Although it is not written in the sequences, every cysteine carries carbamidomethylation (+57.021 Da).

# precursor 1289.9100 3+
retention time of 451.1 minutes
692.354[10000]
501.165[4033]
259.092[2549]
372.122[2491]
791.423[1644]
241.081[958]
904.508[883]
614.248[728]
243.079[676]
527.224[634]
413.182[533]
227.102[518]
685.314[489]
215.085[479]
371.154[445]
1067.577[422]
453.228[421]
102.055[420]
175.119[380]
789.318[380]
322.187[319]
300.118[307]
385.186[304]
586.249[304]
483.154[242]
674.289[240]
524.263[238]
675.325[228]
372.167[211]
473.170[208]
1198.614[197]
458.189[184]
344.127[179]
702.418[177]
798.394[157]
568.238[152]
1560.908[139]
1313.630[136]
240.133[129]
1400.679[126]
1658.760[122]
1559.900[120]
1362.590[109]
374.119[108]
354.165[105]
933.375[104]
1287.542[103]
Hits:
1. CVEELPEWNFDGSSTLQSEGSNSDMYLVPAAMFR picked at isotope +1, 85%
Intensity explained: 63%; Source protein: Glutamine synthetase (GLUL, P15104); Residues: 53-86
Fragment matches:
692.354[10000] (y6)
501.165[4033] (unknown)
259.092[2549] (internal-EE)
372.122[2491] (unknown)
791.423[1644] (y7)
241.081[958] (internal-EE-18)
904.508[883] (y8)
614.248[728] (unknown)
243.079[676] (unknown)
527.224[634] (internal-PEWN)
413.182[533] (internal-PEW)
227.102[518] (internal-PE)
685.314[489] (unknown)
215.085[479] (unknown)
371.154[445] (unknown)
1067.577[422] (y9)
453.228[421] (y3)
102.055[420] (immonium E)
175.119[380] (y1)
789.318[380] (internal-PEWNFD)
322.187[319] (y2)
300.118[307] (unknown)
385.186[304] (unknown)
586.249[304] (unknown)
483.154[242] (unknown)
674.289[240] (internal-PEWNF)
524.263[238] (y4)
675.325[228] (y6-17)
372.167[211] (unknown)
473.170[208] (unknown)
1198.614[197] (y10)
458.189[184] (unknown)
344.127[179] (unknown)
702.418[177] (unknown)
798.394[157] (unknown)
568.238[152] (unknown)
1560.908[139] (unknown)
1313.630[136] (y11)
240.133[129] (internal-PAA)
1400.679[126] (y12)
1658.760[122] (y15)
1559.900[120] (unknown)
1362.590[109] (unknown)
374.119[108] (unknown)
354.165[105] (unknown)
933.375[104] (unknown)
1287.542[103] (b10-17)

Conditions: This one is from Homo sapiens. Recorded for this sample: material: ejaculated spermatozoa. Proteins were digested with trypsin. Fragmentation was done with HCD.